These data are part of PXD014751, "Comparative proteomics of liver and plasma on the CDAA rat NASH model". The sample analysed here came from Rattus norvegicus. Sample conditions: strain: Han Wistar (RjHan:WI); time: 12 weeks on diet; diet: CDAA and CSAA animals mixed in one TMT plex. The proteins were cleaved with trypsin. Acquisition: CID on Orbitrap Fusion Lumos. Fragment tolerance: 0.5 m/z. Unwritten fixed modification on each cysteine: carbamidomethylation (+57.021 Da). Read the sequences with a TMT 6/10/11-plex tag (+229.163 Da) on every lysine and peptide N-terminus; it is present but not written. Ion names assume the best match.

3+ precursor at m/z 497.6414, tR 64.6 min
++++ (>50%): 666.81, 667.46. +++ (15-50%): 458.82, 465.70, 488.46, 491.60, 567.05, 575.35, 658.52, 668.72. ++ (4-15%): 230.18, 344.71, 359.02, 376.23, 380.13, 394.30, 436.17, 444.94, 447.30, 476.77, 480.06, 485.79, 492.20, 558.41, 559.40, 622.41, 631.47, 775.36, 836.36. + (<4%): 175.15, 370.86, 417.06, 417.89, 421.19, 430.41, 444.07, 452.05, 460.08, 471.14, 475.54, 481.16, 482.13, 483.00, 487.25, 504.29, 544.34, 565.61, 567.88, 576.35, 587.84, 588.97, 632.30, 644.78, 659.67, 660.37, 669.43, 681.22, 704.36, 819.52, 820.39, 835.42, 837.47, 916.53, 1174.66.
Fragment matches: 376.23 is y_1+; 504.29 is y_2+; 575.35 is y_3+; 704.36 is y_4+; 775.36 is y_5+; 567.05 is y_6++; 394.30 is b_3++; 916.53 is b_4+; 458.82 is b_4++; 487.25 is y_2-NH3+; 359.02 is b_1+ or b_2++; 491.60 is precursor-H2O+++; 576.35 is y_3+ M+1
Top hit: EKAEAQK
How sure: 99%
Modified residues: only the fixed ones | Elemental formula: C57[13C]12H118N13[15N]3O19 | Bond coverage: 6 of 6 | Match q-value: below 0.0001 | Source protein: Inter alpha-trypsin inhibitor, heavy chain 4 (Itih4, F7EYF5) | Organism: Rattus norvegicus | Neutral mass: 1489.902 Da | Order taken from the database: none